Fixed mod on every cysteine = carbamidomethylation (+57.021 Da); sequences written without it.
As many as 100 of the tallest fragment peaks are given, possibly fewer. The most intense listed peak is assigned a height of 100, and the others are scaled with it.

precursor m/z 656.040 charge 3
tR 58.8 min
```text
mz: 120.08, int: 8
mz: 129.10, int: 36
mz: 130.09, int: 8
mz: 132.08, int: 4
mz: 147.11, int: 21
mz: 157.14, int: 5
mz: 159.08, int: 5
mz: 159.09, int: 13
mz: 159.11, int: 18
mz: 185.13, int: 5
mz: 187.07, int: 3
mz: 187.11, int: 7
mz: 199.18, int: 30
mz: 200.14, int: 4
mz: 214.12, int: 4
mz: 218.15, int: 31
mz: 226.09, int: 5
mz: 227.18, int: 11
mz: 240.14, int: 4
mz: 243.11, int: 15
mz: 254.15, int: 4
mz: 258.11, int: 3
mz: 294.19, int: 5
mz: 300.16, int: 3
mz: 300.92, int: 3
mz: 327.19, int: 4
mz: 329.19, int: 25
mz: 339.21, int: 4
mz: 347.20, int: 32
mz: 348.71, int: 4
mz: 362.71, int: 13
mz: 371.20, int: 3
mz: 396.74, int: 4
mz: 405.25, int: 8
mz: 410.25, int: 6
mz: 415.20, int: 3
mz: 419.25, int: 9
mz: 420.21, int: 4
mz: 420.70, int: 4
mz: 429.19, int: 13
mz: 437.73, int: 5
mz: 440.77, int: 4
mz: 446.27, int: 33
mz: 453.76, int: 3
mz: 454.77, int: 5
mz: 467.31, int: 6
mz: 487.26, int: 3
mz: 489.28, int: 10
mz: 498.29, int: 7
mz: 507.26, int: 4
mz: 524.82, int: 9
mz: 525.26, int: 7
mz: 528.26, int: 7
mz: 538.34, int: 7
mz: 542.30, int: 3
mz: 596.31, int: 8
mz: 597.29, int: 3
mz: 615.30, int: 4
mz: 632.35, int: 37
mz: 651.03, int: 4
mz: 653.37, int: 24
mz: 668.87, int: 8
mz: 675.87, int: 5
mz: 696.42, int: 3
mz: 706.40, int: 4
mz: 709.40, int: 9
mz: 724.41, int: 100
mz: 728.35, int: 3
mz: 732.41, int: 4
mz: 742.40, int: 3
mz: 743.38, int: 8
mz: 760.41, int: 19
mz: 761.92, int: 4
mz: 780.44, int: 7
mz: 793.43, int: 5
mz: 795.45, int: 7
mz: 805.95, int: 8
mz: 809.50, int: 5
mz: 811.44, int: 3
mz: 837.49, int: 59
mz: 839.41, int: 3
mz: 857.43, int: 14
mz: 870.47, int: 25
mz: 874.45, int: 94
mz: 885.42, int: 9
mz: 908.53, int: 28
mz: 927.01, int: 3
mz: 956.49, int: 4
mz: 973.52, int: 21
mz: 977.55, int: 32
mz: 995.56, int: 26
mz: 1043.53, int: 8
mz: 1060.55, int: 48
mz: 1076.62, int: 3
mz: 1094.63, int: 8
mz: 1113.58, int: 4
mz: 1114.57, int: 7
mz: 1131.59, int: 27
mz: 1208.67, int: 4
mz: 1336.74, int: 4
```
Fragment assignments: 147.11 [y1 +K] | 294.19 [y2 +F] | 542.30 [y4 +TF] | 675.87 [y11++] | 732.41 [y12++ +L] | 805.95 [y13++ +F] | 870.47 [y14++ +E] | 927.01 [y15++ +I] | 227.18 [b2 +LI] | 129.10 [y1-H2O] | 130.09 [y1-NH3] | 199.18 [a2] | 120.08 [imm F]
Shortlist:
1) LIEFLARPENQLTFFK	very likely
Modified residues: none
Molecular formula: C94H144N22O24
Share of listed intensity explained: 14%
Bond coverage: 8 of 15
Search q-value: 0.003
Protein: Sugar ABC transporter substrate-binding protein (RAK27_03945, A0AAW9K2Y7)
Position in protein: 321-336
Taxon: Carnobacterium maltaromaticum
Precursor neutral mass: 1965.098 Da

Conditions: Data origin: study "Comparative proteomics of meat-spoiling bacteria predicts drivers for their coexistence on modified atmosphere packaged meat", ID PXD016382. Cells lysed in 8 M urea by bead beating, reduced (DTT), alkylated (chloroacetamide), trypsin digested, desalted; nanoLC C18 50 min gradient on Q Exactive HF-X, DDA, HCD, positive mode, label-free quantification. Sample details: material: bacterial cells; medium: meat simulation medium; time: exponential growth phase. Proteolysis was carried out with trypsin. The mass spectrometer used was Q Exactive HF-X, with HCD as the fragmentation method.